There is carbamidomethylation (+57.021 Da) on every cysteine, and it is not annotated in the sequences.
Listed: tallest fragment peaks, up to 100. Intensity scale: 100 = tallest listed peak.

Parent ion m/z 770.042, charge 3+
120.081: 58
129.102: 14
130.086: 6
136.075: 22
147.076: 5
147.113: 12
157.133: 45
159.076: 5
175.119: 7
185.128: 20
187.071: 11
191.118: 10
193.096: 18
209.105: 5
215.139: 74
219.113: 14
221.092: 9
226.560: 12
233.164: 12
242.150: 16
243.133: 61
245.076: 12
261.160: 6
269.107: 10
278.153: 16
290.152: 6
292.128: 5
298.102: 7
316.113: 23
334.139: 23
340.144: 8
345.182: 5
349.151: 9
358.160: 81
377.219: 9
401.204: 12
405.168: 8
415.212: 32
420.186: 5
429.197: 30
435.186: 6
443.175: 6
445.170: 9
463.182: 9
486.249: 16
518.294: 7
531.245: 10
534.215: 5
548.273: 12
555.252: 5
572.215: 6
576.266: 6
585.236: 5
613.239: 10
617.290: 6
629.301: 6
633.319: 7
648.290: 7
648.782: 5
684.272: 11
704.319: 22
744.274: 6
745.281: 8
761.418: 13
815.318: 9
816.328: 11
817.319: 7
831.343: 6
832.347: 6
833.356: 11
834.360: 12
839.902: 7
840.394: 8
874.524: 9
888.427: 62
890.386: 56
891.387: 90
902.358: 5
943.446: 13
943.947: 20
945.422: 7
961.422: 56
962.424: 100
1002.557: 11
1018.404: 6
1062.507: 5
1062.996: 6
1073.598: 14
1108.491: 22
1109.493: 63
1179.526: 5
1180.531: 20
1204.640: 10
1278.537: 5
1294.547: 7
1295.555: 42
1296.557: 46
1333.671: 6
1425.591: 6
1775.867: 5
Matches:
#1 AIGYQPSEEEMAQIKDETLR | 0.99
PTMs: none
Chemical formula: C98H158N26O36S
Share of listed intensity explained: 17%
Bonds covered: 12 of 19
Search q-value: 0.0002
Measured neutral mass: 2307.104 Da
Residues the ladder does not order: A1-I2, Y4-Q5, S7-E9, Q13-I14, E17-L19
Peak labels:
- 888.427: y15++
- 157.133: a2
- 136.075: imm Y
- 185.128: b2
- 943.947: y16-NH3++
- 242.150: b3
- 1073.598: y9
- 761.418: y6
- 943.446: y16-H2O++
- 1002.557: y8
- 1204.640: y10
- 175.119: y1
- 518.294: y4
- 839.902: y14++
- 633.319: y5
- 1333.671: y11
- 1062.507: y18++
- 1775.867: y15

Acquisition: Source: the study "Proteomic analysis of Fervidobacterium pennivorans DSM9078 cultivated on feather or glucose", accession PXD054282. Taxonomy: Fervidobacterium pennivorans DSM 9078. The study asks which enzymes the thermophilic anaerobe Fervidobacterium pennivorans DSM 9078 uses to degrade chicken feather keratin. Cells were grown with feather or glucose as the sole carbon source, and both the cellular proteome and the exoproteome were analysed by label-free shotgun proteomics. Sample conditions: strain: DSM 9078; genome: CP003260. Proteolytic enzyme: trypsin. The spectra were recorded on Orbitrap Exploris 480.